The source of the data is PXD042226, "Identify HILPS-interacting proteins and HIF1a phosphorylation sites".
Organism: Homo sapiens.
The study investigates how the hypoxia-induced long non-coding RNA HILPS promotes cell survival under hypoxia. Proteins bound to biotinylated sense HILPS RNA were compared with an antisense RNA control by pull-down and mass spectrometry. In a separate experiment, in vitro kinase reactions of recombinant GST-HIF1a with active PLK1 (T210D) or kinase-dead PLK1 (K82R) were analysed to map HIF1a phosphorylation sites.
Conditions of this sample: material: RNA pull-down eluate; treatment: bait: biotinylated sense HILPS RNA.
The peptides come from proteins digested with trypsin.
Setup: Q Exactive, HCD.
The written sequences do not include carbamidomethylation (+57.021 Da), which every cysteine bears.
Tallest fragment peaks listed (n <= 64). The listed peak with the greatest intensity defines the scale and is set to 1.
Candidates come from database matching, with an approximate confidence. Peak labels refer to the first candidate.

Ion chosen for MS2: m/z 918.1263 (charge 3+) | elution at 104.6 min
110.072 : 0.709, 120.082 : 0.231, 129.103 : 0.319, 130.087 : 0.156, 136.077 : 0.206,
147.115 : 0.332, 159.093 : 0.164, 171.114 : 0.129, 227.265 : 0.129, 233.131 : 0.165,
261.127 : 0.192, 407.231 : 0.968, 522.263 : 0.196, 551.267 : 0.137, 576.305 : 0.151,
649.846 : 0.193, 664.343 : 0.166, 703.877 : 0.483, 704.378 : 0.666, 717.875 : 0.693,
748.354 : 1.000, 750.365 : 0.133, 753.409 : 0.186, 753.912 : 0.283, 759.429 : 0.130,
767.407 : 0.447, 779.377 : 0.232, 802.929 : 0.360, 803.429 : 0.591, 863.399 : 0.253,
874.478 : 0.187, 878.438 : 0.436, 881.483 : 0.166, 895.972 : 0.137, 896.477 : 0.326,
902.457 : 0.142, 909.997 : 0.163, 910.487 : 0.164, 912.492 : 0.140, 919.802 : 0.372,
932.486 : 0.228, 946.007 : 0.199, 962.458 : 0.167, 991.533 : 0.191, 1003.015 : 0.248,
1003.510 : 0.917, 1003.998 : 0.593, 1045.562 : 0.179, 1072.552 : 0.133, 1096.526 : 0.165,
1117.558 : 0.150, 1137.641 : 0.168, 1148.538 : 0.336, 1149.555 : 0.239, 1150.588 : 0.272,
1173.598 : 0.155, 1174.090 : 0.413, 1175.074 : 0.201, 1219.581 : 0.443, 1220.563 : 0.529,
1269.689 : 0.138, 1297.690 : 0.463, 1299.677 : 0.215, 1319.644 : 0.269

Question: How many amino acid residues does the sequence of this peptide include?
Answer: 23 residues long.

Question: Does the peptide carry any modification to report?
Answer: No.

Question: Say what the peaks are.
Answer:
110.072  imm H
120.082  imm F
129.103  y1-H2O
130.087  y1-NH3
136.077  imm Y
147.115  y1
159.093  imm W
171.114  b2
407.231  y3
522.263  y4
717.875  b12++
748.354  y6
767.407  b13++
802.929  b14++
803.429  b14++ 13C
863.399  y7
895.972  b15++
962.458  y8
1003.015  b17++
1148.538  y9
1150.588  b10
1173.598  b20++
1174.090  b20++ 13C
1219.581  y10
1269.689  a11
1297.690  b11

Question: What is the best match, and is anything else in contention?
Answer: IGLAEEIRHMFHVAWVDPEDPYK
ID confidence: 99%

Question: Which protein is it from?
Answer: Acetyl-CoA carboxylase 1 (ACACA, Q13085), residues 1724 to 1746.